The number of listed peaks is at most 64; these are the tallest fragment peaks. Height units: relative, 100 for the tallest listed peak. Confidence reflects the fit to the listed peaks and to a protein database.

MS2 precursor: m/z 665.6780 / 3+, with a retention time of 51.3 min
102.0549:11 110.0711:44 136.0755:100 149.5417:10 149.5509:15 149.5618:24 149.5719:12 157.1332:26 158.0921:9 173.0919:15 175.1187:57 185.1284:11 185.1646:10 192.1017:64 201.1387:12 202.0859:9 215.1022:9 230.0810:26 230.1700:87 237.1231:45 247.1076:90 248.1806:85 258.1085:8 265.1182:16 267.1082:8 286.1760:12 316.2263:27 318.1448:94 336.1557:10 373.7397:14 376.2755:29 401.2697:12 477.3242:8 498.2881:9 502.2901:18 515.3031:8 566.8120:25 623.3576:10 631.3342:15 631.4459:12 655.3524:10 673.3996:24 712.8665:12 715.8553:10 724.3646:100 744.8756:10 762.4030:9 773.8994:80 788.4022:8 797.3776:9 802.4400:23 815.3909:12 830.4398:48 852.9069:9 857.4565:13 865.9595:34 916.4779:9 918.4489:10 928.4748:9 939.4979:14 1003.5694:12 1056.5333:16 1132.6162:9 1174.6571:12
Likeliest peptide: YTALVDAEEQEDVK[TMT6plex]R (very high, 99%)
PTMs: a TMT 6/10/11-plex tag on K14
Formula: C83[13C]4H140N21[15N]O31
Calculated mass: 1994.0159 Da
Matched intensity: 63%
Cleavages seen: 11 of 14
Protein: ATP synthase peripheral stalk subunit d, mitochondrial (ATP5PD, A0A8D0MU98)
Observed mass: 1994.012 Da
Order not shown by the fragments: D6-A7, Q10-E11, V13-K14
Peaks accounted for:
- Imm-E, 102.0549
- Imm-Y, 136.0755
- AL-CO internal, 157.1332
- y1-NH3, 158.0921
- TA internal, 173.0919
- y1, 175.1187
- AL internal, 185.1284
- VD internal, 215.1022
- whole tag, 230.1700
- a2, 237.1231
- b2-H2O, 247.1076
- EQ internal, 258.1085
- b2, 265.1182
- TAL internal, 286.1760
- y3^2, 316.2263
- b3-H2O, 318.1448
- b3, 336.1557
- y4^2, 373.7397
- y6^2, 502.2901
- y7^2, 566.8120
- y8^2, 631.3342
- y3, 631.4459
- y10-NH3^2, 715.8553
- y10^2, 724.3646
- y11^2, 773.8994
- y12^2, 830.4398
- y13^2, 865.9595
- y14^2, 916.4779
- y6, 1003.5694
- y7, 1132.6162

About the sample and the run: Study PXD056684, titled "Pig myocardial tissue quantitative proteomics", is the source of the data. The analysed material came from Sus scrofa domesticus. Digestion: trypsin. Spectra were acquired by HCD fragmentation; the instrument was Orbitrap Fusion.